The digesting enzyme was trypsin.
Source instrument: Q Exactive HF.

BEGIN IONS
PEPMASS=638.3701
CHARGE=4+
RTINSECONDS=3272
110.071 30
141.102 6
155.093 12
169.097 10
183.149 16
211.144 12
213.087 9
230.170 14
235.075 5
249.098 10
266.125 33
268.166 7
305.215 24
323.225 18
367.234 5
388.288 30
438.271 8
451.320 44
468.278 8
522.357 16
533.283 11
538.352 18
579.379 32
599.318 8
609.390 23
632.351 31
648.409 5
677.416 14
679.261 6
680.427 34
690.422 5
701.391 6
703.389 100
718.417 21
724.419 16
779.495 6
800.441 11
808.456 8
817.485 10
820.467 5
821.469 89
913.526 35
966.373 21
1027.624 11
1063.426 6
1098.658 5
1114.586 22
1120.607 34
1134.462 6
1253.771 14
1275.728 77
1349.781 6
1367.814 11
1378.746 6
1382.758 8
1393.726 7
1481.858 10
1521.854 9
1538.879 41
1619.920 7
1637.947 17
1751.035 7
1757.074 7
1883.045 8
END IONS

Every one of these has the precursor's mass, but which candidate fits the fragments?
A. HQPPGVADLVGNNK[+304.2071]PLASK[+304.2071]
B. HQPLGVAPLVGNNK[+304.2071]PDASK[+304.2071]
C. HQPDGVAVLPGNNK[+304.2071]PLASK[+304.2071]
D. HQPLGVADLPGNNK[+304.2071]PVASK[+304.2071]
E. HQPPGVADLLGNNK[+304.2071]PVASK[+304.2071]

(B)

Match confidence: 99%
Fragment assignments:
451.320,y1
538.352,y2
609.390,y3
724.419,y4
821.469,y5
1253.771,y6
1367.814,y7
1481.858,y8
1538.879,y9
1637.947,y10
1751.035,y11
266.125,b2
533.283,b5
632.351,b6
703.389,b7
800.441,b8
913.526,b9
1521.854,y9-NH3
249.098,b2-NH3
1275.728,prec++
141.102,AP-CO internal
169.097,AP internal
183.149,PL-CO internal
211.144,PL internal
213.087,PD internal
268.166,PLG internal
367.234,PLGV internal
438.271,PLGVA internal
718.417,GNNK[+304.2071] internal
110.071,immonium H
305.215,intact tag